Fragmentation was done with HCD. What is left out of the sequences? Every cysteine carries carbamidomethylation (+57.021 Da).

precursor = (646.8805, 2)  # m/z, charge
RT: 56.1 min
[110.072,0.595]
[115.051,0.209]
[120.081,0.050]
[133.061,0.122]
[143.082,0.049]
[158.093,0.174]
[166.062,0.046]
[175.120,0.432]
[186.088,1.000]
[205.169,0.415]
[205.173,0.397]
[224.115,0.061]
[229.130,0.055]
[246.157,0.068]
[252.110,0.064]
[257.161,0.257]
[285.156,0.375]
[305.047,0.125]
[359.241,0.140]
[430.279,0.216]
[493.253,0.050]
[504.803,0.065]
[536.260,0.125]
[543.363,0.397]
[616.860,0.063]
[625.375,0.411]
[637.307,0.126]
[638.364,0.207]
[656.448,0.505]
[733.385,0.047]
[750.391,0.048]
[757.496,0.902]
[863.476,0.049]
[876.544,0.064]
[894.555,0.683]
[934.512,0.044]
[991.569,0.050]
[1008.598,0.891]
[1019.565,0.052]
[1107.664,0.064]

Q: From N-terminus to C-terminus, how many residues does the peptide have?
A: It has 12 residues.

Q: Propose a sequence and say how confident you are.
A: (+43.01)-AAVNHTILALAR (0.99)

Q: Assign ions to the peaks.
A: 110.072 = Imm-H | 115.051 = b1+ | 158.093 = a2+ | 175.120 = y1+ | 186.088 = b2+ | 224.115 = NH-CO internal | 229.130 = y2-NH3+ | 246.157 = y2+ | 252.110 = NH internal | 257.161 = a3+ | 285.156 = b3+ | 359.241 = y3+ | 430.279 = y4+ | 504.803 = y9++ | 536.260 = b5+ | 543.363 = y5+ | 637.307 = b6+ | 638.364 = prec-NH3++ | 656.448 = y6+ | 750.391 = b7+ | 757.496 = y7+ | 863.476 = b8+ | 876.544 = y8-H2O+ | 894.555 = y8+ | 934.512 = b9+ | 991.569 = y9-NH3+ | 1008.598 = y9+ | 1107.664 = y10+

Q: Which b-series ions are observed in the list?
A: b1, b2, b3, b5, b6, b7, b8 and b9.

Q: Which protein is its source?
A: Homeobox-containing protein 1 (HMBOX1, Q6NT76), residues 395 to 406.